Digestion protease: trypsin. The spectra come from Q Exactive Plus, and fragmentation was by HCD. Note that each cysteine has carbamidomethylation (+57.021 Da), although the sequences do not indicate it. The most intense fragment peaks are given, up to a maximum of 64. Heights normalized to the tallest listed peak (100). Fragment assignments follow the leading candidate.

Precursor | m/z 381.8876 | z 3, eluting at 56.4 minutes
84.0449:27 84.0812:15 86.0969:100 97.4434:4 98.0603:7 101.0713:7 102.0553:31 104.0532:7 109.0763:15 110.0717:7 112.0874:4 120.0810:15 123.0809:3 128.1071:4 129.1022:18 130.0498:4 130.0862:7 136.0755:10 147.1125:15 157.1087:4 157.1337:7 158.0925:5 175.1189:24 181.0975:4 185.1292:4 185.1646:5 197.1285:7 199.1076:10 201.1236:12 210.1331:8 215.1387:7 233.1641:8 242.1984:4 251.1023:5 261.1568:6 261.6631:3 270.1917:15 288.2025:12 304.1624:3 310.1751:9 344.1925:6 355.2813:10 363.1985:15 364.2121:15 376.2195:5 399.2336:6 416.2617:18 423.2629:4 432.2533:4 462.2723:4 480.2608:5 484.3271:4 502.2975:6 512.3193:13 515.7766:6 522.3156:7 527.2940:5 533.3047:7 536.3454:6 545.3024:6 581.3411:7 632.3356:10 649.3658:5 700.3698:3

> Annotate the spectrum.
175.1189 = y1 +R, 288.2025 = y2 +L, 416.2617 = y3 +Q, 545.3024 = y4 +E, 632.3356 = y5 +S, 270.1917 = b2 +RL, 512.3193 = b4 +LE, 157.1087 = y1-H2O, 158.0925 = y1-NH3, 399.2336 = y3-NH3, 527.2940 = y4-H2O, 581.3411 = b5-H2O, 242.1984 = a2, 355.2813 = a3, 484.3271 = a4, 84.0449 = imm E-H2O, 86.0969 = imm L/I, 101.0713 = imm Q, 102.0553 = imm E, 112.0874 = imm R-NH3

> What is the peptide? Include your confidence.
RLLESEQLR [99%]